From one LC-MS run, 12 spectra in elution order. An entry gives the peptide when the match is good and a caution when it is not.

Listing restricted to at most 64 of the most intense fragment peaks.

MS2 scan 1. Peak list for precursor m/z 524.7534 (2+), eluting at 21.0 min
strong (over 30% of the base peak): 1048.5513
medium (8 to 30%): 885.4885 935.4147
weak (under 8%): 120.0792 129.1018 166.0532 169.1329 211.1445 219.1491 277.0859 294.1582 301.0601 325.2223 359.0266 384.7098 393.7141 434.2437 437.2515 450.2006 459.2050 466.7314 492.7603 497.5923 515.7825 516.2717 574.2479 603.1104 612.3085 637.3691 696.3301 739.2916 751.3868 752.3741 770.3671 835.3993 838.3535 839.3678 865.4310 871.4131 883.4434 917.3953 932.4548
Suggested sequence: IPVKGDGSEM[Oxidation] (80%)
Peak annotations: 166.05 y1 | 739.29 y7 | 838.35 y8 | 935.41 y9 | 211.14 b2 | 883.44 b9 | 277.09 y2-H2O | 871.41 y9-CH4SO | 917.40 y9-H2O | 459.21 y9-H2O^2+ | 865.43 b9-H2O | 325.22 internal PVK

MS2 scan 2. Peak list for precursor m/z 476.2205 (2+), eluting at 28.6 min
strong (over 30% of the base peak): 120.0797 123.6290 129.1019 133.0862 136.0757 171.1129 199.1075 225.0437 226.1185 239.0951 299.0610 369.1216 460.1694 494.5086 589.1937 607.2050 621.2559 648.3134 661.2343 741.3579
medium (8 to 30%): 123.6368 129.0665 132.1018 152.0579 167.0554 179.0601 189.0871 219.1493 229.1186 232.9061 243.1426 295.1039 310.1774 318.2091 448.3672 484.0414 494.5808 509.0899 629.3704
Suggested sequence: not identified

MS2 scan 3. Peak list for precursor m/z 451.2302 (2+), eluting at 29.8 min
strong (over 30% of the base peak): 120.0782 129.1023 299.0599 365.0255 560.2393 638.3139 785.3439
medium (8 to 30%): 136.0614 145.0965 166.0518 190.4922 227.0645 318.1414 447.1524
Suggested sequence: no peptide assigned

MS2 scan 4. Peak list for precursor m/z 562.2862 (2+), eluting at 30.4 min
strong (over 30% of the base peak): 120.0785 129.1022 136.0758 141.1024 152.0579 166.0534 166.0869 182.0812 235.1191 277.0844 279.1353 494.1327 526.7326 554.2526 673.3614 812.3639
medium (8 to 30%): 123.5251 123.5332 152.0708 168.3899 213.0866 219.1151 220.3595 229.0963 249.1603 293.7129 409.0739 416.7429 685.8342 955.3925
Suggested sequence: no peptide assigned

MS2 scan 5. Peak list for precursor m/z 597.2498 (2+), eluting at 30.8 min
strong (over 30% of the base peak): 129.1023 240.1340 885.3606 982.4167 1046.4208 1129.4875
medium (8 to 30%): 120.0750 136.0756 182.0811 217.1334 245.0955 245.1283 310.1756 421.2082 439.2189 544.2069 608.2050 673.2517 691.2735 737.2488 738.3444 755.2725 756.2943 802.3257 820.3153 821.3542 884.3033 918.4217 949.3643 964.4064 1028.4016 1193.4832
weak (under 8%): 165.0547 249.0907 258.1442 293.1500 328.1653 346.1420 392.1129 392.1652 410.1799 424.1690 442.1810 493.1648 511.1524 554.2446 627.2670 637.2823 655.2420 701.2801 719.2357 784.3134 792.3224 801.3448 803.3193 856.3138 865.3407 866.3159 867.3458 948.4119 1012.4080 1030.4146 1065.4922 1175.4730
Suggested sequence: unidentified

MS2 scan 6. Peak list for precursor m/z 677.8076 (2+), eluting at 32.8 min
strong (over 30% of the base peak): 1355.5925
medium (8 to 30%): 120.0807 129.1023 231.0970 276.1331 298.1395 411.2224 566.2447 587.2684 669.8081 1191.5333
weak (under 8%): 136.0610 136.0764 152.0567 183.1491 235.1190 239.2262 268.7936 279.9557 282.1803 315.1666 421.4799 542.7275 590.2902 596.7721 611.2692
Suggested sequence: unassigned

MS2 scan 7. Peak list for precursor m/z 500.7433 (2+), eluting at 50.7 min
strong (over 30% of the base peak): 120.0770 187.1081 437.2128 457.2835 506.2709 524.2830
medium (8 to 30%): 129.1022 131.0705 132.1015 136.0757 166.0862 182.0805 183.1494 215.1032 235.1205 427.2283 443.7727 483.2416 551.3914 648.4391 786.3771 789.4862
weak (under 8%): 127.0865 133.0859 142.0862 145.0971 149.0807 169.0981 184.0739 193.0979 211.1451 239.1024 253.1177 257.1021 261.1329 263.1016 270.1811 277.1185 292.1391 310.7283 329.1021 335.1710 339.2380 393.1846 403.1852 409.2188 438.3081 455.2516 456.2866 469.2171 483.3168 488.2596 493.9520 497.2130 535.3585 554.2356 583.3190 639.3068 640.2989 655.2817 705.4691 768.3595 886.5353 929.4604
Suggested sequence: DVFDPHGTL (95%)
Precursor mass error: +5.9 ppm
Share of listed intensity explained: 37%
Species: Homo sapiens
Peak annotations: 132.10 y1 | 427.23 y4 | 524.28 y5 | 639.31 y6 | 786.38 y7 | 215.10 b2 | 409.22 y4-H2O | 506.27 y5-H2O | 768.36 y7-H2O | 187.11 a2 | 292.14 internal PHG | 393.18 internal PHGT | 497.21 internal FDPH

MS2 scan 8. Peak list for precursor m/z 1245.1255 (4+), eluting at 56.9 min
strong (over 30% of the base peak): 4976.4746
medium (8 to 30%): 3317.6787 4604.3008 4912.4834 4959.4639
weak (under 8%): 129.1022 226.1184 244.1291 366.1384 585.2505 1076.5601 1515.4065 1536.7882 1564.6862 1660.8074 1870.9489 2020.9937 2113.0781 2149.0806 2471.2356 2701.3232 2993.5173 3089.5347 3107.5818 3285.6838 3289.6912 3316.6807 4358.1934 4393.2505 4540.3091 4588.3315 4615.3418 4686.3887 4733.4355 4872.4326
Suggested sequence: unidentified

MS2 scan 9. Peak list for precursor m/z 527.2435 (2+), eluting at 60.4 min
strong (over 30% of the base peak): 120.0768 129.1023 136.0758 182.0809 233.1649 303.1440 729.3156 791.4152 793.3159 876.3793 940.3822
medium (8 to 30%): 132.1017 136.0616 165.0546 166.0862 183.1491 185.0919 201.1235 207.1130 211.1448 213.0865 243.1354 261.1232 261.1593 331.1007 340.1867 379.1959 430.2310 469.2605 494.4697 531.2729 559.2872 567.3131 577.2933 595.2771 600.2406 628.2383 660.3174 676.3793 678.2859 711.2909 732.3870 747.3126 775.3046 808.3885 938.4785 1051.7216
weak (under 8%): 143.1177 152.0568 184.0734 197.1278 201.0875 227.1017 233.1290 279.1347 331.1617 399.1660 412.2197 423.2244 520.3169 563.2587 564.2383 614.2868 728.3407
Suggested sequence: IFDDM[Oxidation]LHF (99%)
Precursor mass error: +8.3 ppm
Share of listed intensity explained: 36%
Species: Homo sapiens
Peak annotations: 166.09 y1 | 303.14 y2 | 563.26 y4 | 678.29 y5 | 793.32 y6 | 940.38 y7 | 261.16 b2 | 614.29 y5-CH4SO | 729.32 y6-CH4SO | 775.30 y6-H2O | 876.38 y7-CH4SO | 233.16 a2

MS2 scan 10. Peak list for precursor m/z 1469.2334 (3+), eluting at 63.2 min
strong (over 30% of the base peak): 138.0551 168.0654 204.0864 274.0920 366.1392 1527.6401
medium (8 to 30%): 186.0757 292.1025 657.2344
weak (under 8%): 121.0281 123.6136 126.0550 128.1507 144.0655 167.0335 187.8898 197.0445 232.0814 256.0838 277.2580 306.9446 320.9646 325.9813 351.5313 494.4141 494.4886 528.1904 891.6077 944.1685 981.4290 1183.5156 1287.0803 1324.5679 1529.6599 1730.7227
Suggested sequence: none found

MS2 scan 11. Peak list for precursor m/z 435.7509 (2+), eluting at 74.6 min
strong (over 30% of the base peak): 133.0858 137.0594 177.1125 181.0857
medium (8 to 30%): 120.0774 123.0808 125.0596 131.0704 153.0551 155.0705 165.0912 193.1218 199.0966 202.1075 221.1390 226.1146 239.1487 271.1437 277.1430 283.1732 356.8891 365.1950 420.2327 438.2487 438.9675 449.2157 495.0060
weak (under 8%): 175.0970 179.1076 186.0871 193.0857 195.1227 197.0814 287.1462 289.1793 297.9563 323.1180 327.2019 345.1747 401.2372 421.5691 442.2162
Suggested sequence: no confident match

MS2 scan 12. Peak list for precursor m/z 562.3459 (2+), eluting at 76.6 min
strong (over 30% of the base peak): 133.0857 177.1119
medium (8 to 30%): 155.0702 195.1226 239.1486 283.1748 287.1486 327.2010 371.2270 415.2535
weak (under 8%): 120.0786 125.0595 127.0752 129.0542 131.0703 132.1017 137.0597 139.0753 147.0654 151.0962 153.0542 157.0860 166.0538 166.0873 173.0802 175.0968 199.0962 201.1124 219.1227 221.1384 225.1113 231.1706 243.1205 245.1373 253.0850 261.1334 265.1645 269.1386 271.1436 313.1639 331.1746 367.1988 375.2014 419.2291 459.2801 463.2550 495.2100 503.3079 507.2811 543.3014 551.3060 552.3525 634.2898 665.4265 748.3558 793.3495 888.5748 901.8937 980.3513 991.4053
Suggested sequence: not identified

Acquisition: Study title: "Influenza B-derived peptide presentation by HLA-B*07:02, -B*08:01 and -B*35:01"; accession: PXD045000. The sample comes from Homo sapiens. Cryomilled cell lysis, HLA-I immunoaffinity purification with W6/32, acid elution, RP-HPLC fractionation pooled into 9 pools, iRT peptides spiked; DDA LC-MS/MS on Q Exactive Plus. The sample: strain: C1R.B*35:01; material: B-lymphoblastoid cells; genotype: transfected with HLA-B*35:01; treatment: uninfected; extract: HLA class I peptides immunopurified with W6/32 antibody; fraction: pool 8. The workflow contained no protease digestion step.